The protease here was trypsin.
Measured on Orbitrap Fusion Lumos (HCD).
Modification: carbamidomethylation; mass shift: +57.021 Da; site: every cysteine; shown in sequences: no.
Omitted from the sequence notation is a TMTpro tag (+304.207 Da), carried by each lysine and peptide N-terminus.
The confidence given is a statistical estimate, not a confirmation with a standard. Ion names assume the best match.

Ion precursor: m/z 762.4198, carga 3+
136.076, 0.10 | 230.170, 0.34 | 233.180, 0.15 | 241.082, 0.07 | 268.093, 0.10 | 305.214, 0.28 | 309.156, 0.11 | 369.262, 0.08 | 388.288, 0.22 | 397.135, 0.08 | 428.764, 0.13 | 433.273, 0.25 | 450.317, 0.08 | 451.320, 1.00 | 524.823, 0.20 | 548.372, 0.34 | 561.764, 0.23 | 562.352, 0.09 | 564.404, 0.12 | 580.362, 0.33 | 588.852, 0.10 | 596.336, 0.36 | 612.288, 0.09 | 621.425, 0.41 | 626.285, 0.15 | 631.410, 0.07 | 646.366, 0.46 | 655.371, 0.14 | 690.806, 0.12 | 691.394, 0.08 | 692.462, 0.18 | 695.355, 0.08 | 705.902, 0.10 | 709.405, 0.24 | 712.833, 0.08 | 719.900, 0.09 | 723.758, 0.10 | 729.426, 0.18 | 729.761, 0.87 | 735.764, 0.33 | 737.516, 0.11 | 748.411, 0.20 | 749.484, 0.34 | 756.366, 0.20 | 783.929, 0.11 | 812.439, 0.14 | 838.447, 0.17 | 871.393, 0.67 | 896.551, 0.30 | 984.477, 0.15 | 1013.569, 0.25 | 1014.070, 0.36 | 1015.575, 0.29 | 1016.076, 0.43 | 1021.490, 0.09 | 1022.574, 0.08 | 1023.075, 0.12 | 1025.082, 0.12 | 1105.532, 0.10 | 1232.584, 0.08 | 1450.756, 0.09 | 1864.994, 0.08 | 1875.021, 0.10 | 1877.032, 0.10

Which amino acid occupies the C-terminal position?
K, lysine.

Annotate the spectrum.
y1 451.32; y2 564.40; y3 621.43; y4 692.46; y5 749.48; y6 896.55; b1 737.52; b1²⁺ 369.26; b8²⁺ 695.36; y13-H3PO4 1450.76; b6-H3PO4²⁺ 524.82; b7-H3PO4²⁺ 588.85; b8-H3PO4²⁺ 646.37; b9-H3PO4²⁺ 719.90; b10-H3PO4²⁺ 748.41; b11-H3PO4²⁺ 783.93; b12-H3PO4²⁺ 812.44; precursor-H3PO4³⁺ 729.76; cleaved tag 305.21

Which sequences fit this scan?
KAGGGS[Phospho]QDFGAGLK
Estimated confidence: 0.99

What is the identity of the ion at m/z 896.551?
The ion observed at m/z 896.551 is y6. It represents the last 6 residues (FGAGLK), charge 1+.

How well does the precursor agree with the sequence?
The error is -1.0 ppm relative to the theoretical m/z of 762.4206.